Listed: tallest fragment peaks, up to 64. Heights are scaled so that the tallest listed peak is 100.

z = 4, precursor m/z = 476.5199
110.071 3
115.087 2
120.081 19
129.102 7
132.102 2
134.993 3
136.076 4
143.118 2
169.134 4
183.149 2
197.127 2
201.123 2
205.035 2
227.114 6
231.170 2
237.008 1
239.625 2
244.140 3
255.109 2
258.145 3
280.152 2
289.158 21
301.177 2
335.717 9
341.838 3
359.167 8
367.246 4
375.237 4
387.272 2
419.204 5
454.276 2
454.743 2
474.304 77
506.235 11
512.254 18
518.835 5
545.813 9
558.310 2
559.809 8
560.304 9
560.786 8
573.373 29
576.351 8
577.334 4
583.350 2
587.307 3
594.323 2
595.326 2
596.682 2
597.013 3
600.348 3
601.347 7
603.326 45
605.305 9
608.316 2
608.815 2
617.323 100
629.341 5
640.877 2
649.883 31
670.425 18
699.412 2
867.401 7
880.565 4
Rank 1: DSRFVFDRPLPVSRLV 99%
Modified residues: none; Theoretical neutral mass: 1902.0476 Da; Share of listed intensity explained: 70%; Backbone bonds with an ion: 13 of 15; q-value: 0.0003; From protein: Proteasome subunit alpha type-1 (PSMA1, P25786); Residues: 94-109; Observed mass: 1902.050 Da; Order taken from the database: S2-R3, L15-V16
Explained peaks:
| m/z | ion |
|---|---|
| 120.08 | Imm-F |
| 169.13 | int. PV-CO |
| 197.13 | int. PV |
| 231.17 | y2+ |
| 244.14 | int. SR |
| 335.72 | y6++ |
| 341.84 | b8+++ |
| 359.17 | b3+ |
| 367.25 | int. RPL |
| 387.27 | y3+ |
| 419.20 | int. FDR |
| 474.30 | y4+ |
| 506.24 | b4+ |
| 512.25 | b8++ |
| 518.84 | y9++ |
| 560.79 | b9++ |
| 573.37 | y5+ |
| 576.35 | y10++ |
| 596.68 | y15+++ |
| 597.01 | y15+++ isotope |
| 605.31 | b5+ |
| 608.32 | b10-H2O++ |
| 608.82 | b10-NH3++ |
| 617.32 | b10++ |
| 640.88 | y11-H2O++ |
| 649.88 | y11++ |
| 670.43 | y6+ |
| 699.41 | y12++ |
| 867.40 | b7+ |
| 880.57 | y8+ |

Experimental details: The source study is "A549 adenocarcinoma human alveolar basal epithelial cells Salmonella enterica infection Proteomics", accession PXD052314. Organisms in this study: Escherichia coli and Homo sapiens. Peptides analyzed as is, no protease digest. Instrument used: Orbitrap Exploris 480. Fragmentation used: HCD.